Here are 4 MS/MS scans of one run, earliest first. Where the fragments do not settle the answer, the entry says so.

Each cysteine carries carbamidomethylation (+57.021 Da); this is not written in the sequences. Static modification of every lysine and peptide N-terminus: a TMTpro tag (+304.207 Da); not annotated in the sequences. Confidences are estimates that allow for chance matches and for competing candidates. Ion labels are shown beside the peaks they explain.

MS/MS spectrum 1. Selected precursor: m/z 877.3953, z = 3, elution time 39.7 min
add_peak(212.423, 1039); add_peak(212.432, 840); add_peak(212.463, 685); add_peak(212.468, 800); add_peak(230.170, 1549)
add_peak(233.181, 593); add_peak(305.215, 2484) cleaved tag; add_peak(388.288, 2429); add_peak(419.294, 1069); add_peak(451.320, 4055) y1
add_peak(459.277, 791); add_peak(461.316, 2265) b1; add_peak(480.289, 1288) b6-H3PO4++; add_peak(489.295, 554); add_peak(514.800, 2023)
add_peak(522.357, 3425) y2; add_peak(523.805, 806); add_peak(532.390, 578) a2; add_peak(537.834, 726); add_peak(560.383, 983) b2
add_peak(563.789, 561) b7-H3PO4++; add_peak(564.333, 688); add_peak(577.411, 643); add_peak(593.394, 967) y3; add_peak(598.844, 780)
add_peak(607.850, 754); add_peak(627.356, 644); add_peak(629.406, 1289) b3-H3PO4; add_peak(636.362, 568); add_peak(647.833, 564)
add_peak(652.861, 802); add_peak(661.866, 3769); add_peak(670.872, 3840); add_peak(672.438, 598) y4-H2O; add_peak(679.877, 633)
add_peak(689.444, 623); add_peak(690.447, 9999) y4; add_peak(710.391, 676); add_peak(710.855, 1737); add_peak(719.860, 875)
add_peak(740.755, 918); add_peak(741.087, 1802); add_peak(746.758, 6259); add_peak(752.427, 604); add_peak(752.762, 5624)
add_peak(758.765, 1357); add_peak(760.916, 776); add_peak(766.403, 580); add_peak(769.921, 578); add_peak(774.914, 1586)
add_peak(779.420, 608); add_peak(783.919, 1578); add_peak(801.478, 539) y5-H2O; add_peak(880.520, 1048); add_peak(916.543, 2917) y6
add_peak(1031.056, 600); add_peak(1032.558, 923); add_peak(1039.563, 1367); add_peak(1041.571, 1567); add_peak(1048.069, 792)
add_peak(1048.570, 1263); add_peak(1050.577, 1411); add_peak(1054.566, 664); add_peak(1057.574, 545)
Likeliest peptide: RVS(+79.97)SSRS(+79.97)VS(+79.97)GS(+79.97)PEPAAK (45%); alternatively RVSSS(+79.97)RS(+79.97)VS(+79.97)GS(+79.97)PEPAAK (25%); alternatively RVSS(+79.97)SRS(+79.97)VS(+79.97)GS(+79.97)PEPAAK (20%)
Too few site-determining ions to place the modification firmly.

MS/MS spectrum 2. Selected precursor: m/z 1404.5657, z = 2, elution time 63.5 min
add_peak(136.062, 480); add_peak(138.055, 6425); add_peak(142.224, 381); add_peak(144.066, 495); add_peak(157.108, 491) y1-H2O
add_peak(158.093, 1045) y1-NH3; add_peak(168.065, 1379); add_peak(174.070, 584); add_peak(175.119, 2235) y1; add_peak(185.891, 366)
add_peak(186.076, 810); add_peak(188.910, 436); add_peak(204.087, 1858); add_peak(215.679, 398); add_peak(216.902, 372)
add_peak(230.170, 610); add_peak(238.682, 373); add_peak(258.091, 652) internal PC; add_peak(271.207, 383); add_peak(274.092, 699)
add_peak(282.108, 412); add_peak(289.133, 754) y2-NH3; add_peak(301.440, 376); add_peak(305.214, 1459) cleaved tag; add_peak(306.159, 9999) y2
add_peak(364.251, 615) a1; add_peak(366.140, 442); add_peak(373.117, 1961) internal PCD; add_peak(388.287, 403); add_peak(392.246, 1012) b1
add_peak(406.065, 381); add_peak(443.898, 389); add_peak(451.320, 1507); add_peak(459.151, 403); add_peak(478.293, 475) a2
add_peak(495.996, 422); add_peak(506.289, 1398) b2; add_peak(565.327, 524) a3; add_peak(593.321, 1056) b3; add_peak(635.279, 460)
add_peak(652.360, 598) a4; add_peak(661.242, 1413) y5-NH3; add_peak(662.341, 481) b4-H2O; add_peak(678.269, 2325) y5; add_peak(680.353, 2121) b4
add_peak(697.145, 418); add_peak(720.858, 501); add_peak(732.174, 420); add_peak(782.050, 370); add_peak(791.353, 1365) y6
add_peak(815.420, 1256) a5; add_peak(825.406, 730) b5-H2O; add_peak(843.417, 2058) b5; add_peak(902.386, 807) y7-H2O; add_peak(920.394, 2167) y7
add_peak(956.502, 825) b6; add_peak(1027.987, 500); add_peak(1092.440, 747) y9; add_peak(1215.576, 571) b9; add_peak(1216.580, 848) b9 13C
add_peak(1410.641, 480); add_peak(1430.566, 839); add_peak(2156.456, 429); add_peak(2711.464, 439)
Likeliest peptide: SNSSYLGSDEM(+15.99)GS(+79.97)GDELPCDMR isolated at M+1 (90%); alternatively SNSSYLGS(+79.97)DEM(+15.99)GSGDELPCDMR isolated at M+1 (5%)
Too few site-determining ions to place the modification firmly.
Mods: oxidation on M11 and phosphorylation on S13
Formula: C102[13C]7H173N28[15N]2O48PS3
Intensity explained: 62%
Bonds covered: 13 of 21
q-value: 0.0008

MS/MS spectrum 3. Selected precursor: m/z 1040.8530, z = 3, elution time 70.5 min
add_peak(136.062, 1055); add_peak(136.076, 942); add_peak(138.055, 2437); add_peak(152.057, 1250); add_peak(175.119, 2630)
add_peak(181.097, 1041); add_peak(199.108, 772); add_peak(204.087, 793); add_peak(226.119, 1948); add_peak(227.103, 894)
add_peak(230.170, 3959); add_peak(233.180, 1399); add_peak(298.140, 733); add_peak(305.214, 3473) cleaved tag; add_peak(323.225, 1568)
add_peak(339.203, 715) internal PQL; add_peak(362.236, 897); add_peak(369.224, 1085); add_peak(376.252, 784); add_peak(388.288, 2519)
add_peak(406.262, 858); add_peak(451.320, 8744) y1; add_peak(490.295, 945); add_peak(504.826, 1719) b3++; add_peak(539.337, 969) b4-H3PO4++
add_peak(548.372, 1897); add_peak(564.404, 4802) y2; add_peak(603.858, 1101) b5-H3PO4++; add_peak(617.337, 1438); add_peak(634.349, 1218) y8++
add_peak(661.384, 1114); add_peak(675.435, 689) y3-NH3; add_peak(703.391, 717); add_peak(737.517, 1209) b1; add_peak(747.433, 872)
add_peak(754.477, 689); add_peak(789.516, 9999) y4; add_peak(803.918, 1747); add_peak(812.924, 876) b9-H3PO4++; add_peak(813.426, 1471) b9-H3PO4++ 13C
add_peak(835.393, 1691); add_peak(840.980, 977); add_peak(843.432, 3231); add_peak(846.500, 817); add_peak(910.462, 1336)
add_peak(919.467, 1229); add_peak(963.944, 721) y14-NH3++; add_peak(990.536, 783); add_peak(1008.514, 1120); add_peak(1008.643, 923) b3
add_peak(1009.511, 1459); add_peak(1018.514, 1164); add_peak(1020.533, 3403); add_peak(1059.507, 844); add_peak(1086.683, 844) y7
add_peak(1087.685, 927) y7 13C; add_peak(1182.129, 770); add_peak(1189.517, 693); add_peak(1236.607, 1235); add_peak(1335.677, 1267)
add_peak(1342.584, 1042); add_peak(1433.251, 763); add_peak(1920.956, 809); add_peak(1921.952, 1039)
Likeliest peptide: KRDS(+79.97)ESESDET(+79.97)PTVPQLK isolated at M+2 (80%)

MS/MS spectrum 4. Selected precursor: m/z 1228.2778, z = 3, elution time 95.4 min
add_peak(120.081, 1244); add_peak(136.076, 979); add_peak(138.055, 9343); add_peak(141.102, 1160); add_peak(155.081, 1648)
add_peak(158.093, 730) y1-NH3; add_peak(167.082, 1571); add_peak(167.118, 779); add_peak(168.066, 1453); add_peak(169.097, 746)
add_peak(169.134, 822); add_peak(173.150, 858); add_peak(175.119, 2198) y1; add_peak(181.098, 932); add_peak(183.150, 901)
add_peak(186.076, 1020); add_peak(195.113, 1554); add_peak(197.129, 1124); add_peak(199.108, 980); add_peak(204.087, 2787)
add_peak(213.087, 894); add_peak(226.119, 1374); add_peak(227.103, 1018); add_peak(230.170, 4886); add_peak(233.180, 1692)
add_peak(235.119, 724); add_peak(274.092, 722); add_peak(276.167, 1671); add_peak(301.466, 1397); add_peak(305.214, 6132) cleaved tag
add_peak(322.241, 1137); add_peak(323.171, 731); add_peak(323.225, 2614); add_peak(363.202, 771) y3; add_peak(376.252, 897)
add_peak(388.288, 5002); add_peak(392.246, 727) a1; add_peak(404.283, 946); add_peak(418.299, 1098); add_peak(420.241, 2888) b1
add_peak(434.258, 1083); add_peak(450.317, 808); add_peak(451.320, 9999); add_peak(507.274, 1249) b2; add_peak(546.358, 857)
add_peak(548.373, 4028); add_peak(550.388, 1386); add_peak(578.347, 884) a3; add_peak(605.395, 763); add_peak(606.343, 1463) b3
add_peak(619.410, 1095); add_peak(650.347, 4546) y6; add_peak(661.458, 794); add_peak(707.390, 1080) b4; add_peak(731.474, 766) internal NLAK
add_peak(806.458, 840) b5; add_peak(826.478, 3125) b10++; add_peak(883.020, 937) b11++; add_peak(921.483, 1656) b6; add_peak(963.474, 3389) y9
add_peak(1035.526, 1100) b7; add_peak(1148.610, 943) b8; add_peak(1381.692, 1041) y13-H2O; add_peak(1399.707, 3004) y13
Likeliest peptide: DSVTVDNLAKLPSS(+79.97)S(+79.97)PPLEPTDTSVTSR isolated at M+1 (55%); alternatively DSVTVDNLAKLPS(+79.97)SS(+79.97)PPLEPTDTSVTSR isolated at M+1 (35%); alternatively DSVTVDNLAKLPS(+79.97)S(+79.97)SPPLEPTDTSVTSR isolated at M+1 (5%)
Too few site-determining ions to place the modification firmly.

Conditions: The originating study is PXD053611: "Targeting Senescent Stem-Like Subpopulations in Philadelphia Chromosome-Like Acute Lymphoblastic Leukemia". The sample originates from Mus musculus. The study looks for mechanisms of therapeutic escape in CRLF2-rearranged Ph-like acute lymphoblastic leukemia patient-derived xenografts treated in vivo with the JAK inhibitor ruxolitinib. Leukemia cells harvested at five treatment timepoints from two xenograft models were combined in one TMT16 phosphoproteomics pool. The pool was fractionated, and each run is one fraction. Cells were lysed, digested, desalted and labelled with TMT16, then pooled. The pool was separated by high-pH HPLC into 40 fractions concatenated to 20. Phosphopeptides were enriched with TiO2 and analysed on a Q Exactive HF. The sample: run type: fraction series; material: leukemia cells from xenograft; health: CRLF2-rearranged Ph-like B-cell acute lymphoblastic leukemia; treatment: ruxolitinib in vivo; extract: TiO2 phosphopeptide enrichment; mixed channels: ruxolitinib 0, 3, 7, 28, 56 days in two xenograft models; fraction: 14. enzyme=trypsin. Instrument used: Q Exactive HF. Fragmentation used: HCD.